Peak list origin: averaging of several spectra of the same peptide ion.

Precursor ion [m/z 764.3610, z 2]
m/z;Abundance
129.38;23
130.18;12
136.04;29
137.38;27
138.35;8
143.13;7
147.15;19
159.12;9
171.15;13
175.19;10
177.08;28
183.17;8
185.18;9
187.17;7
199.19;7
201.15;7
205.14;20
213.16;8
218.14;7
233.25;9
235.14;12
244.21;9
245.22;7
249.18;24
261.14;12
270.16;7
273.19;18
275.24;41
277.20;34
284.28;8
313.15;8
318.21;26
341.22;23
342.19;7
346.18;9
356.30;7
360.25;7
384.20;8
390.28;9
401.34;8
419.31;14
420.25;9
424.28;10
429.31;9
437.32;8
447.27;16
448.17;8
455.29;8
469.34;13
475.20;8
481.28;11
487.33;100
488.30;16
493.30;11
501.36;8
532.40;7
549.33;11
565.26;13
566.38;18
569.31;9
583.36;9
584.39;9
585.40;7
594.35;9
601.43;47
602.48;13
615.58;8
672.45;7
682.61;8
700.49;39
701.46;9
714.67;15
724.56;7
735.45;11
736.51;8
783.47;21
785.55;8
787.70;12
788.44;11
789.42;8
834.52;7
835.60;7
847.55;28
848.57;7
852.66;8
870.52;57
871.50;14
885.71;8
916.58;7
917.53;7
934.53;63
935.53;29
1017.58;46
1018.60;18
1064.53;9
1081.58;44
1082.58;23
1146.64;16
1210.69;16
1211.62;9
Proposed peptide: LGFEFSM(ox)VNPDGAK
Chance of being right: 0.99
Alternatives: none
Elemental formula: C68H102N16O22S; Calculated monoisotopic mass: 1526.7075 Da; Backbone bonds with an ion: 12 of 13
Annotation:
y1	147.15
y2	218.14
y3	275.24
y4	390.28
y5	487.33
y6	601.43
y7	700.49
y8	847.55
y8 2+	424.28
y9	934.53
y10	1081.58
y11	1210.69
b2	171.15
b3	318.21
b4	447.27
b5	594.35
y2-NH3	201.15
y5-H2O	469.34
y6-H2O	583.36
y6-NH3	584.39
y9-H2O	916.58
y10-NH3	1064.53
b4-H2O	429.31
a2	143.13
a4	419.31
a5	566.38
y5 M+1	488.30
y6 M+1	602.48
y7 M+1	701.46
y8 M+1	848.57
y9 M+1	935.53
y10 M+1	1082.58
y11 M+1	1211.62

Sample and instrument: Sample organism: Zea mays. Peptides were fragmented with HCD. Fragment m/z values are accurate only to about 0.5.